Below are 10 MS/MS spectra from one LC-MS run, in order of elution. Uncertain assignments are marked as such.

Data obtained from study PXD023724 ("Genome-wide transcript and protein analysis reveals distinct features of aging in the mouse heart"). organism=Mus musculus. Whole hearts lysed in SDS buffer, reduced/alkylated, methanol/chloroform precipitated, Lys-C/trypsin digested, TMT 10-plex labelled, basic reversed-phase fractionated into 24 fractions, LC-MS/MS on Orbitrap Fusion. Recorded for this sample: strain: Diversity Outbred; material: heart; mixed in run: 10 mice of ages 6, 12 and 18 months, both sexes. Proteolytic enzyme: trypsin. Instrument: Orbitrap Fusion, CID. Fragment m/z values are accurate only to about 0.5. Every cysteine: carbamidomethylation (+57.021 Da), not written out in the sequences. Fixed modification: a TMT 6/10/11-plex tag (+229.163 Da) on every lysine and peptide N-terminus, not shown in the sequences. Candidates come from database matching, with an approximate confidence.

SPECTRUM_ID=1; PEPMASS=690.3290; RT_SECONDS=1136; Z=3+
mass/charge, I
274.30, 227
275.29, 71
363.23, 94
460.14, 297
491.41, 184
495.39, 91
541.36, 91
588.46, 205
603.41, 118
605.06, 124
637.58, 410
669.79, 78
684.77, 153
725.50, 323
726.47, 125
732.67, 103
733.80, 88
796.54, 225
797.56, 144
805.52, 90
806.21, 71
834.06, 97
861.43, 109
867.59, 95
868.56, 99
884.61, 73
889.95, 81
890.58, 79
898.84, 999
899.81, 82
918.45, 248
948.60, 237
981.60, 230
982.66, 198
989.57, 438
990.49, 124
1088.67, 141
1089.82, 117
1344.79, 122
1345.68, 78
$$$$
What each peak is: y2 274.30, y5 588.46, y6 725.50, y6++ 363.23, y7 796.54, y8 867.59, y9 981.60, y9++ 491.41, y12++ 605.06, y13++ 669.79, b3 603.41, b5 861.43, b6 918.45, b7 989.57, b7++ 495.39, b8 1088.67, b10++ 637.58, b11 1344.79, b13++ 805.52, b14++ 834.06, b15++ 898.84, b12-H2O++ 732.67, a6 890.58, prec-H2O+++ 684.77, y6 13C 726.47, y7 13C 797.56, b7 13C 990.49, b8 13C 1089.82, b11 13C 1345.68
Match: EEDEEGAVNAAHQGEVR
Match probability: 99%
Cleavages seen: 13 of 16; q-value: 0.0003; Organism: Mus musculus

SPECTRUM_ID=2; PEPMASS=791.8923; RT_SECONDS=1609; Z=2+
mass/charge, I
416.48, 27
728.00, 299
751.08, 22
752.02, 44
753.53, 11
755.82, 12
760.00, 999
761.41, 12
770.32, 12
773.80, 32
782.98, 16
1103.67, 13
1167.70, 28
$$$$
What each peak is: y9 1167.70, b2 416.48
Match: ADM(+15.99)VETQQLM(+15.99)R
Match probability: 60%
Close rivals: another sequence or form (confidence 40%)

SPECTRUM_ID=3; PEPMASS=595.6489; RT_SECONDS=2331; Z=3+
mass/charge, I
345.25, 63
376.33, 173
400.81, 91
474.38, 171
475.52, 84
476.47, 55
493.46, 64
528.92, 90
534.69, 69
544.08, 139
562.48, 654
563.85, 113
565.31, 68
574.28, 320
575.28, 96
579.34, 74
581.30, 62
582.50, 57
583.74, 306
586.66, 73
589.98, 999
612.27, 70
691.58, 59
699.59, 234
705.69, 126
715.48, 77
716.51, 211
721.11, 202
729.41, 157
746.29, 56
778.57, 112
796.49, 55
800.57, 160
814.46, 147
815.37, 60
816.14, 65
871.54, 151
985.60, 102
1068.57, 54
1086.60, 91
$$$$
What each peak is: y1 376.33, y2 562.48, y3 699.59, y4 800.57, y7++ 528.92, y11++ 721.11, b1 345.25, b5 729.41, b7 871.54, b9 1086.60, b9++ 544.08, b10++ 612.27, b11++ 705.69, b9-H2O 1068.57, b6++ or y4++ 400.81, y6 or b8 985.60, prec-H2O+++ 589.98
Match: DPSAEAANTHWK
Match probability: 99%
Cleavages seen: 7 of 11; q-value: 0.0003; Organism: Mus musculus

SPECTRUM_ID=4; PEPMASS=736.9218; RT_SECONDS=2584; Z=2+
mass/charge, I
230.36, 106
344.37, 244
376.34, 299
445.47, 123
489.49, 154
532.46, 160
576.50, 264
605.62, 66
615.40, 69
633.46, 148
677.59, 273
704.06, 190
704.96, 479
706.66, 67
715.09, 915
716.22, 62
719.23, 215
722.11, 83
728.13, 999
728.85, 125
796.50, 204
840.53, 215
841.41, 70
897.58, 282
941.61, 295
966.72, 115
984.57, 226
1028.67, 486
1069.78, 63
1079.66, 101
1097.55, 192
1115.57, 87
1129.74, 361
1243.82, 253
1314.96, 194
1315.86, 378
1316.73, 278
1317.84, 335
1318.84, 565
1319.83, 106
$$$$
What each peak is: y1 376.34, y2 489.49, y3 576.50, y4 677.59, y5 840.53, y6 941.61, y7 1028.67, y8 1129.74, b1 344.37, b2 445.47, b3 532.46, b4 633.46, b5 796.50, b6 897.58, b7 984.57, b8 1097.55, b4-H2O 615.40, b8-H2O 1079.66, a8 1069.78, prec-H2O++ 728.13, prec-NH3++ 728.85, y5 13C 841.41
Match: NTSTYTSLK
Match probability: 99%
Cleavages seen: 8 of 8; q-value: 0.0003; Organism: Mus musculus

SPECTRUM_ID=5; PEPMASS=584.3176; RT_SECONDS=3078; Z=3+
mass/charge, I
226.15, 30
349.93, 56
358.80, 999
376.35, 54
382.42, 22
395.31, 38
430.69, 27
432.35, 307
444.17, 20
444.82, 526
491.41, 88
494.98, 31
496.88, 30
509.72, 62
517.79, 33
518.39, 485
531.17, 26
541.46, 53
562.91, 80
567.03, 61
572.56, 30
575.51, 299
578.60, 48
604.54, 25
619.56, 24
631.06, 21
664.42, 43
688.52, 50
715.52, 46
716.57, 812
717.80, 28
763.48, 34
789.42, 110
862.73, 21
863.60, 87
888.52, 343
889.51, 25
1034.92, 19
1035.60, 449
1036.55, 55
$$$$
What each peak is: y1 376.35, y2 491.41, y3 619.56, y4 716.57, y4++ 358.80, y5 863.60, y5++ 432.35, b5 789.42, b5++ 395.31, b6 888.52, b6++ 444.82, b7 1035.60, b7++ 518.39, b8++ 567.03, b9++ 631.06, b10++ 688.52, b6 13C 889.51, b7 13C 1036.55
Match: NTETNVFPQDK
Match probability: 99%
Cleavages seen: 6 of 10; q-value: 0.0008; Organism: Mus musculus

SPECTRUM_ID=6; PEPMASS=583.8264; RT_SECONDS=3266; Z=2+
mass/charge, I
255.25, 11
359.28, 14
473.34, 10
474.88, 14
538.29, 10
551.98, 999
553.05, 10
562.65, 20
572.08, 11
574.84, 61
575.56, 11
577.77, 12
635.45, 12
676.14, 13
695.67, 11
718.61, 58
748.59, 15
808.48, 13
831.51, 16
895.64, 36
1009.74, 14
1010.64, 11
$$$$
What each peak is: b5 895.64, prec-H2O++ 574.84
Match: ELYIM(+15.99)PR
Match probability: 90%
Cleavages seen: 1 of 6; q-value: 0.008; Organism: Mus musculus

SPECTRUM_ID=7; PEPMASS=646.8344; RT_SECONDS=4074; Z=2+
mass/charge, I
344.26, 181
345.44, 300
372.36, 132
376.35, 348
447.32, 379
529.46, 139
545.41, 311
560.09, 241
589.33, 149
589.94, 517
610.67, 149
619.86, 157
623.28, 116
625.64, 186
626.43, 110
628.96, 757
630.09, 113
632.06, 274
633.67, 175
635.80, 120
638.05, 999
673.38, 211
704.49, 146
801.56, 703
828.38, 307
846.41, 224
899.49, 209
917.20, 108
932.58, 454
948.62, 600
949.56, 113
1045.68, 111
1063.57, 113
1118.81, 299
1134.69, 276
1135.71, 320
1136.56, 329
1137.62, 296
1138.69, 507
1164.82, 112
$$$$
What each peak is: y7 948.62, b1 345.44, b3 545.41, b4 673.38, b5 801.56, b6 932.58, b7 1118.81, y2-NH3 344.26, prec-H2O++ 638.05, y7 13C 949.56
Match: DSLQQMWR
Match probability: 99%
Cleavages seen: 6 of 7; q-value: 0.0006; Organism: Mus musculus

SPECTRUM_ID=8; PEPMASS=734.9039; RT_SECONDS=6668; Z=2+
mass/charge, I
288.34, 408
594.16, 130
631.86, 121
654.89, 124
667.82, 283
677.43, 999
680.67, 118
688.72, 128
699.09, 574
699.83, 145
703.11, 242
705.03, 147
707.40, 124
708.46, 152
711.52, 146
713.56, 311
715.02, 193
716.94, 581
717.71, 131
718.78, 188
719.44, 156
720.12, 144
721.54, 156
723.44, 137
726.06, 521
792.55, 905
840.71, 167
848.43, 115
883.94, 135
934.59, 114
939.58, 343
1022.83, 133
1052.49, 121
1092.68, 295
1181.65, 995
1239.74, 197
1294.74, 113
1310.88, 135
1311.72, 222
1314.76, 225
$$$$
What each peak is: y2 288.34, y6 792.55, y9 1092.68, b4 677.43, b6 939.58, b8 1181.65, b9 1294.74, prec-H2O++ 726.06
Match: FGQDYVLELR
Match probability: 99%
Cleavages seen: 5 of 9; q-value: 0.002; Organism: Mus musculus

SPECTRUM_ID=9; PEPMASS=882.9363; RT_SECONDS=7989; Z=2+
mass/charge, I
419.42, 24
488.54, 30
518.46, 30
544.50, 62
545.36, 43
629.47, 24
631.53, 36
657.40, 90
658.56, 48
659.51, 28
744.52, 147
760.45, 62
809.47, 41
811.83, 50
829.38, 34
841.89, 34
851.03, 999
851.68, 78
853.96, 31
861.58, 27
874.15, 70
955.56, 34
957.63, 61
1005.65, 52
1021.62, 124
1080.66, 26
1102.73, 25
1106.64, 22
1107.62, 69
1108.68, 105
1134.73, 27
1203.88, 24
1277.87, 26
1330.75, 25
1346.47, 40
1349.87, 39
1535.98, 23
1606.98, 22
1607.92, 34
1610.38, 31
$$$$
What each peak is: y3 419.42, y5 631.53, y6 744.52, b7 1021.62, b8 1134.73, y9-H2O 1102.73, y11-NH3 1330.75, a3 518.46, a8 1106.64, prec-H2O++ 874.15
Match: GMQVNM(+15.99)DIPDMLR
Match probability: 50%
Close rivals: GM(+15.99)QVNMDIPDMLR (confidence 40%)
Same sequence; the site is what is uncertain.
Organism: Mus musculus

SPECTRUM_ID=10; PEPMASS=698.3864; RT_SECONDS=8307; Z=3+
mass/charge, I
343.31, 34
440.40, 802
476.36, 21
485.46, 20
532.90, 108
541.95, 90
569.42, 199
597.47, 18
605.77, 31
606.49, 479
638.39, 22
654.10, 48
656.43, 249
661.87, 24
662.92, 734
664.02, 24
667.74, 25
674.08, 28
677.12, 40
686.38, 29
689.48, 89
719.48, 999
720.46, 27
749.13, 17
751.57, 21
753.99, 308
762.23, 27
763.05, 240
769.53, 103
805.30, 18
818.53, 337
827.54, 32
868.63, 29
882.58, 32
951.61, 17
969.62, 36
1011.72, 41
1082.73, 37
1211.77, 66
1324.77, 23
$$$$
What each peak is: y5 569.42, y6 656.43, y7 769.53, y8 882.58, y9 1011.72, b6 868.63, b7 969.62, b8 1082.73, b8++ 541.95, b9 1211.77, b9++ 606.49, b10 1324.77, b10++ 662.92, b11++ 719.48, b12++ 763.05, y6-H2O 638.39, y7-H2O 751.57, b7-H2O 951.61, b8-H2O++ 532.90, b10-H2O++ 654.10, b12-H2O++ 753.99, y4 or b2 440.40, b13-H2O++ or y15-H2O++ 818.53
Match: LPNANETLELLSEPPAR
Match probability: 99%
Cleavages seen: 7 of 16; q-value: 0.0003; Organism: Mus musculus